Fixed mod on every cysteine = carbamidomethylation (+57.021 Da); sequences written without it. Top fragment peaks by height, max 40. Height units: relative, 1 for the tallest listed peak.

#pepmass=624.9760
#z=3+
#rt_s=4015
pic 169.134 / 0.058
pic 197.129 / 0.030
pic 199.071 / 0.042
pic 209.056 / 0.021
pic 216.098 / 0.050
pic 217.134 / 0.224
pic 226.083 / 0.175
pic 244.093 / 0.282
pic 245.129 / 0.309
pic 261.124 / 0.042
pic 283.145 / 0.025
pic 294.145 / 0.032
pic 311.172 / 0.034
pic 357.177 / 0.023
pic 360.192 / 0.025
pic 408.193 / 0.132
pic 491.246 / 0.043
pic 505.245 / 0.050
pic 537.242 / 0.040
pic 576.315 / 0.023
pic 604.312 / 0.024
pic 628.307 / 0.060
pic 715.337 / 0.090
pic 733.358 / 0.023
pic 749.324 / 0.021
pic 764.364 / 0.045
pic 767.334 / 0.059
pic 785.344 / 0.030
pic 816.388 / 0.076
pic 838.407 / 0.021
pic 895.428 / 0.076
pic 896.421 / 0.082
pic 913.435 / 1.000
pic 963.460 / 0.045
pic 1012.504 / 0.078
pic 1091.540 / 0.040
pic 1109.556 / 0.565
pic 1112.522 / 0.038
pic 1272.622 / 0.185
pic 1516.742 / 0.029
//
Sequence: ENIPFYPVPTSHNTEK
Match confidence: firm, 99%
Calculated monoisotopic mass: 1871.9054 Da; Precursor error: +0.4 ppm; Intensity explained: 90%; Bonds covered: 10 of 15; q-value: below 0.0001; Protein match: Alpha-carbonic anhydrase domain-containing protein (g.42336, A0A1B6GVU7); Location: 715-730; Order not shown by the fragments: E1-N2, P4-F5, N13-K16
Matched peaks: y4 (491.25); y5 (628.31); y6 (715.34); y7 (816.39); y8 (913.44); y9 (1012.50); y10 (1109.56); y11 (1272.62); y13 (1516.74); b2 (244.09); b3 (357.18); b6 (764.36); y8-H2O (895.43); y8-NH3 (896.42); y10-H2O (1091.54); b2-H2O (226.08); a2 (216.10); int. PV-CO (169.13); int. PV (197.13); int. PF-CO (217.13); int. PF (245.13); int. YP (261.12); int. YPV (360.19); int. PFY (408.19); int. PFYP (505.25); int. PTSHN (537.24); int. PFYPV (604.31)

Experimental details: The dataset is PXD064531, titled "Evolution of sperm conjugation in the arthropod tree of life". Experimental condition: organism: Cuerna striata; material: spermatostyles (pooled from several males); extract: SDS-PAGE gel slice, in-gel tryptic digest; fraction: gel slice 2. The digesting enzyme was trypsin. Spectra from Orbitrap Fusion Lumos.